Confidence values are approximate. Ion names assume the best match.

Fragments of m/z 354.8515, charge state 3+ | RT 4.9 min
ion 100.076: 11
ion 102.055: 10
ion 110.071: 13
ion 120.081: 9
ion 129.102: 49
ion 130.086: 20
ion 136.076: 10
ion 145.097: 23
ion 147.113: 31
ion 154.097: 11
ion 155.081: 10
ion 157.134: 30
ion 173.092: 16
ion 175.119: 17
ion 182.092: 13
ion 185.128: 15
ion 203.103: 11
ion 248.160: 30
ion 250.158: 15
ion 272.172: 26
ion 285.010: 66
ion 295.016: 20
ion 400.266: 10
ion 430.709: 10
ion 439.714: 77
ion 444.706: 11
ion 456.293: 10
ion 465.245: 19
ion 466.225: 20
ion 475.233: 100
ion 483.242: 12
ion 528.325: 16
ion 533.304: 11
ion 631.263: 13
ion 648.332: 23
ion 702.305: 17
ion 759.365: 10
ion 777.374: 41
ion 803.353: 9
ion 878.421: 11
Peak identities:
| m/z | ion |
|---|---|
| 147.113 | y1 +K |
| 248.160 | y2 +T |
| 533.304 | y4 +RE |
| 648.332 | y5 +D |
| 777.374 | y6 +E |
| 878.421 | y7 +T |
| 439.714 | y7^2 |
| 475.233 | y8^2 +A |
| 185.128 | b2 +IA |
| 129.102 | y1-H2O |
| 130.086 | y1-NH3 |
| 759.365 | y6-H2O |
| 430.709 | y7-H2O^2 |
| 466.225 | y8-H2O^2 |
| 157.134 | a2 |
| 145.097 | int AT-CO |
| 155.081 | int AT-H2O |
| 173.092 | int AT |
| 102.055 | imm E |
Candidate: IATEDRETK (prob. 99%)
Elemental formula: C43H75N13O18; Calculated mass: 1061.5353 Da; Share of listed intensity explained: 61%; Bonds covered: 7 of 8; Observed mass: 1061.533 Da; Order not fixed by the main ion series: R6-E7

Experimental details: Enzyme: trypsin. Mass spectrometer Orbitrap Exploris 480, fragmentation HCD.